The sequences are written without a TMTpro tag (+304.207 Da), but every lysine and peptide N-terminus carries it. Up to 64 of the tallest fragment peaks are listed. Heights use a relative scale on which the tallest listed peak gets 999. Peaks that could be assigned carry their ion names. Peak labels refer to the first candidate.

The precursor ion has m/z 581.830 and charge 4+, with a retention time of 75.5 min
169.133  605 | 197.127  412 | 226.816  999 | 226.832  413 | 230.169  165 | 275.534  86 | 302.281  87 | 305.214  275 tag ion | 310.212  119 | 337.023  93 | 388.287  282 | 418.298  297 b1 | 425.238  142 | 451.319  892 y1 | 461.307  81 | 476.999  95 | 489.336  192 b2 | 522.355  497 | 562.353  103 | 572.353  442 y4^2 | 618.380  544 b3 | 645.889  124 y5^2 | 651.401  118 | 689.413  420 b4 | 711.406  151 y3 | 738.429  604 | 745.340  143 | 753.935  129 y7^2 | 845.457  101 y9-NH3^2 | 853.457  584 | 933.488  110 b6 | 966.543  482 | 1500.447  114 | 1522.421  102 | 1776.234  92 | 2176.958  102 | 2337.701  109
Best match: LAEAEDTFKEMK, probability 99%
Chemical formula: C85[13C]21H173N17[15N]6O31S
Monoisotopic mass: 2323.2915 Da
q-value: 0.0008
Protein's organism: Bdellovibrio bacteriovorus
Stretches of unproven order: E10-M11

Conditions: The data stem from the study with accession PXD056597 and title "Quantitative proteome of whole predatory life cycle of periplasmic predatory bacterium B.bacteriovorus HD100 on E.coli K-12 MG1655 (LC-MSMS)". The sample originates from Bdellovibrio bacteriovorus HD100. The sample: strain: HD100 and K-12 MG1655; material: cell pellet; genotype: wild type; medium: Ca/HEPES buffer. The enzyme used for digestion was trypsin. The instrument used was Orbitrap Fusion Lumos.